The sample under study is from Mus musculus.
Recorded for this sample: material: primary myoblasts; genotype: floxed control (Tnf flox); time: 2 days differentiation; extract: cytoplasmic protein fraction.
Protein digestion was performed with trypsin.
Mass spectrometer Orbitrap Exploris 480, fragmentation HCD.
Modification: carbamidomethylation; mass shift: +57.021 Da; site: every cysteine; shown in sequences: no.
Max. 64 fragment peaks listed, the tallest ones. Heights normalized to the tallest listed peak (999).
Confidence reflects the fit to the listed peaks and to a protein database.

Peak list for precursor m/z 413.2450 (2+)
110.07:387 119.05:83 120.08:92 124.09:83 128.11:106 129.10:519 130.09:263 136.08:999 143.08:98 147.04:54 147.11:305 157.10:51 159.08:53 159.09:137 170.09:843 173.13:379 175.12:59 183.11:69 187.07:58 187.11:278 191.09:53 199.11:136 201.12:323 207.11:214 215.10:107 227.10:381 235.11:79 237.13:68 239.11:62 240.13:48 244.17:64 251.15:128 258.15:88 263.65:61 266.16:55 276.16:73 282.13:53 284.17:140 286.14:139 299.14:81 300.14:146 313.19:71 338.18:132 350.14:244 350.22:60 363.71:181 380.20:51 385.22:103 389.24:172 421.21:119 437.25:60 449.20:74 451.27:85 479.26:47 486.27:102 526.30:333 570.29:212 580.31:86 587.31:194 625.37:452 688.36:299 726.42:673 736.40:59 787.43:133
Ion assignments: y1+ at 147.11, y2+ at 276.16, y3+ at 389.24, y4+ at 526.30, y4++ at 263.65, y5+ at 625.37, y5++ at 313.19, y6+ at 726.42, y6++ at 363.71, b2+ at 201.12, b4+ at 437.25, y1-H2O+ at 129.10, y1-NH3+ at 130.09, y2-H2O+ at 258.15, b2-H2O+ at 183.11, a2+ at 173.13, int. TVH at 338.18, int. VHL at 350.22, int. HLE at 380.20, int. TVHL at 451.27, int. VHLE at 479.26, imm(H) at 110.07
Interpretation: VTVHLEK, probability 99%
Specificity: one end was not made by the enzyme